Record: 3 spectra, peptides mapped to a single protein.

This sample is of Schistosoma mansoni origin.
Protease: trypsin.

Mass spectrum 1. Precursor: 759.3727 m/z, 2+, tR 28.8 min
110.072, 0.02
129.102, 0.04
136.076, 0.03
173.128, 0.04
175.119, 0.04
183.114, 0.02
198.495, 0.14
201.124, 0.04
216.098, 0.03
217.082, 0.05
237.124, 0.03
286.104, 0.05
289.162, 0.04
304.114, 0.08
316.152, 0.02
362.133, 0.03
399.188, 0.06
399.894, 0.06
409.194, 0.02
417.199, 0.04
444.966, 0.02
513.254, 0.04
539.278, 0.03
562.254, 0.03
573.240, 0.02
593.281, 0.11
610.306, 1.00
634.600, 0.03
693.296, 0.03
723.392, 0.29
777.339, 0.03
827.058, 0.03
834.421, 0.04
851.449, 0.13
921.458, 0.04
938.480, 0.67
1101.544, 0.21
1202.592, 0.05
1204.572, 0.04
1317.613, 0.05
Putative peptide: LSDTYSQLPSHNR [0.99]
Peak assignments:
175.12: y1
289.16: y2
513.25: y4
610.31: y5
723.39: y6
851.45: y7
938.48: y8
1101.54: y9
1202.59: y10
1317.61: y11
201.12: b2
316.15: b3
417.20: b4
409.19: y3-17
593.28: y5-17
834.42: y7-17
921.46: y8-17
183.11: b2-18
399.19: b4-18
562.25: b5-18
777.34: b7-18
173.13: a2
216.10: int. SQ
217.08: int. DT
286.10: int. SDT-18
304.11: int. SDT
110.07: Imm-H
136.08: Imm-Y

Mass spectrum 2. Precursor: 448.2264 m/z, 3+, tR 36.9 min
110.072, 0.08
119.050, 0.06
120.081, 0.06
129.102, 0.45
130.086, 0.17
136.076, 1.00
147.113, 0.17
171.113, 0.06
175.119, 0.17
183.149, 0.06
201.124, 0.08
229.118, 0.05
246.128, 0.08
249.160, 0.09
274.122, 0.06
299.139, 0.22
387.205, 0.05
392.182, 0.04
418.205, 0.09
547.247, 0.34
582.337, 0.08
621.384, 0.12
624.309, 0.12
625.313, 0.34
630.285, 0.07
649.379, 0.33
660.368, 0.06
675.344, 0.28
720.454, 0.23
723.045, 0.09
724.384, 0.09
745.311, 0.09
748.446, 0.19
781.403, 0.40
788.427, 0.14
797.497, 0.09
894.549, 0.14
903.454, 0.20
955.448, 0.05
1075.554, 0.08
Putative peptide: YYLDLKENER [0.99]
Peak assignments:
175.12: y1
418.21: y3
547.25: y4
675.34: y5
788.43: y6
903.45: y7
299.14: a2
392.18: int. YLD
136.08: Imm-Y

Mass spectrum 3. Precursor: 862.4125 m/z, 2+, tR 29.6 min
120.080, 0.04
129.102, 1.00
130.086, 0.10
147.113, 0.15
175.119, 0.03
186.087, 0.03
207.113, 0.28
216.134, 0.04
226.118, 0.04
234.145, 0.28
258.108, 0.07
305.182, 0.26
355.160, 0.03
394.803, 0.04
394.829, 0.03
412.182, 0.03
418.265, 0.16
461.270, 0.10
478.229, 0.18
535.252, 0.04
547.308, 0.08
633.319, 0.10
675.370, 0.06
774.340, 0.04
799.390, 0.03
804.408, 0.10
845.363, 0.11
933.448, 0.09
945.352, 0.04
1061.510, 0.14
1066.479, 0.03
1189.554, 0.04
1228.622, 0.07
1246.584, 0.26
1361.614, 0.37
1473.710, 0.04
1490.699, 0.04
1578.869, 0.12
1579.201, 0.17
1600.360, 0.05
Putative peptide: SFKDGQQEEQELASK [0.99]
Peak assignments:
147.11: y1
234.15: y2
305.18: y3
418.27: y4
547.31: y5
675.37: y6
804.41: y7
933.45: y8
1061.51: y9
1246.58: y11
1361.61: y12
478.23: b4
535.25: b5
129.10: y1-18
130.09: y1-17
216.13: y2-18
774.34: b7-17
207.11: a2
186.09: int. GQ
258.11: int. QE
120.08: Imm-F

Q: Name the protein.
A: PUR-alpha-like protein (PUR-alpha, Q9NGC4).

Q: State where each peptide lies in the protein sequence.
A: SFKDGQQEEQELASK (9-23), LSDTYSQLPSHNR (76-88), YYLDLKENER (109-118).

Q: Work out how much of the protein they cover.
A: Coverage by residue: 38 of 267 (14%).